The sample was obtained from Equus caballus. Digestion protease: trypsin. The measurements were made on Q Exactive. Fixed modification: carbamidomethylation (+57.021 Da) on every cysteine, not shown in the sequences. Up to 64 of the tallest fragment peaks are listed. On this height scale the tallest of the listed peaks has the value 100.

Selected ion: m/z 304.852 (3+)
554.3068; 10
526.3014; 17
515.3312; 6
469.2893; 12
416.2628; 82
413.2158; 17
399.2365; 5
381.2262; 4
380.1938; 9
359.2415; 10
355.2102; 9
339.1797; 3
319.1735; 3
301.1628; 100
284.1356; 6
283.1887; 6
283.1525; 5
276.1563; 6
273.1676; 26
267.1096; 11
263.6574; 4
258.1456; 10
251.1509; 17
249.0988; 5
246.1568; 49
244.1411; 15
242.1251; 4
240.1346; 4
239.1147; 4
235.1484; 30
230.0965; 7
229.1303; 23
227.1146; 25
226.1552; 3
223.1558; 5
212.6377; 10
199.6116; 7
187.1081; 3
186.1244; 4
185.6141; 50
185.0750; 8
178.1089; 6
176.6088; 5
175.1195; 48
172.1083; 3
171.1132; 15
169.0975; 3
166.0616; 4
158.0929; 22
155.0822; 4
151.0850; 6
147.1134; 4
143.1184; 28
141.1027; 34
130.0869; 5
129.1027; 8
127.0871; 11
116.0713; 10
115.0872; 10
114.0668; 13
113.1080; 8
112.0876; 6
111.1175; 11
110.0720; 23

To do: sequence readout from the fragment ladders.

The precursor ion at m/z 304.852 carries charge 3+, so its neutral mass is 911.534 Da.

y ladder (C-terminus first), start = water + proton (19.018):
y1 175.1195: +156.1017 = R
y2 246.1568: +71.0373 = A
y3 359.2415: +113.0847 = L/I
y4 416.2628: +57.0213 = G
y5 515.3312: +99.0684 = V
Whole peptide (MH+) minus the last y ion: 397.21 = an unread stretch

Beginning at a proton (1.007), read the b ions from the N-terminus:
b2 244.1411: +243.1338 = a gap that fits D + K, or R + S (order open)
b3 301.1628: +57.0217 = G
b? 554.3068: +253.1440 = a gap that fits P + R (order open)
Remaining mass between the last b ion and MH+ - H2O: 340.22 = an unread stretch

Given the precursor mass, the b ion at 301.1628 and the y ion at 515.3312 break bonds that are 97.05 apart: P

Together the steps give <gap 243.1338>GPVGLAR, with each open stretch written as its mass. L stands for leucine or isoleucine, which have the same mass.

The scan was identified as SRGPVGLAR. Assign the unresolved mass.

SR accounts for the 243.1338 gap (calc. 243.133).
The whole peptide comes to 911.530 Da, against 911.534 measured.

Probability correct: 0.99
Fragment matches:
mz,ion
112.0876,Imm-R-NH3
127.0871,int(GP-CO)
143.1184,int(GL-CO)
151.0850,b3++
155.0822,int(GP)
158.0929,y1-NH3
171.1132,int(GL)
175.1195,y1
199.6116,b4++
227.1146,b2-NH3
229.1303,y2-NH3
244.1411,b2
246.1568,y2
273.1676,a3
283.1525,b3-H2O
284.1356,b3-NH3
301.1628,b3
359.2415,y3
399.2365,y4-NH3
416.2628,y4
515.3312,y5
554.3068,b6